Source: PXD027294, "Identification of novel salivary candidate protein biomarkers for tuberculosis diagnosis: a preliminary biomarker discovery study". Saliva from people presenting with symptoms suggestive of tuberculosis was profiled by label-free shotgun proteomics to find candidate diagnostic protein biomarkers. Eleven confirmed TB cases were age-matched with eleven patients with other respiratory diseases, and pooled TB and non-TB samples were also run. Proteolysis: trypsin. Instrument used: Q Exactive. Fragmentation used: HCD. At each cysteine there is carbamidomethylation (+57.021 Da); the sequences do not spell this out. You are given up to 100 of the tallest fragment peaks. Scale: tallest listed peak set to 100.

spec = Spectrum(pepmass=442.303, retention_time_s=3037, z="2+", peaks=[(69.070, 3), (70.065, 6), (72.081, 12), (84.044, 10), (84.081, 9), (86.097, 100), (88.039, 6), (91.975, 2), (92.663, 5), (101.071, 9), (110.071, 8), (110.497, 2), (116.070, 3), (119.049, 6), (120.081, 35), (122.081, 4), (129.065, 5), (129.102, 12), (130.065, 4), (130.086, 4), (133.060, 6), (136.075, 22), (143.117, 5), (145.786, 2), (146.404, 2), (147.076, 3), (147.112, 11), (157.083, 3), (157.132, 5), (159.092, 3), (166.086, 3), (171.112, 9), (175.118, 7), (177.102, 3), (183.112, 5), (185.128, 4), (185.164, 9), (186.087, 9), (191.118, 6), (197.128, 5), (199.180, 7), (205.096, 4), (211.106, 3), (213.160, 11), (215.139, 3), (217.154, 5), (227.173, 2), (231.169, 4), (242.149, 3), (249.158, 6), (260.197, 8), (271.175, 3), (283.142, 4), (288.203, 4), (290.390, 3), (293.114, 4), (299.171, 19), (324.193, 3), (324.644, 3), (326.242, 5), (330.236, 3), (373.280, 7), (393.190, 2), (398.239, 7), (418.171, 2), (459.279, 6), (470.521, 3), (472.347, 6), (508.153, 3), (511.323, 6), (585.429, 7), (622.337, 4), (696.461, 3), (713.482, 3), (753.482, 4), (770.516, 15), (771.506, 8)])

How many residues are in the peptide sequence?
8 amino acid residues.

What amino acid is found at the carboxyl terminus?
The residue is lysine (K).

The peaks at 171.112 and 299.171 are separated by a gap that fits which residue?
Delta = 128.059; match: glutamine (Q) (residue mass 128.059).

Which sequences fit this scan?
IGQIVLLK (prob. 99%)

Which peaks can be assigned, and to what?
147.11 -> y1, 260.20 -> y2, 373.28 -> y3, 472.35 -> y4, 585.43 -> y5, 770.52 -> y7, 171.11 -> b2, 299.17 -> b3, 511.32 -> b5, 129.10 -> y1-18, 130.09 -> y1-17, 696.46 -> y6-17, 753.48 -> y7-17, 143.12 -> a2, 271.18 -> a3, 326.24 -> int. IVL, 398.24 -> int. GQIV, 72.08 -> immonium V, 84.04 -> immonium Q-17, 84.08 -> immonium K-17, 86.10 -> immonium L/I, 101.07 -> immonium Q

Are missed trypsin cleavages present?
No.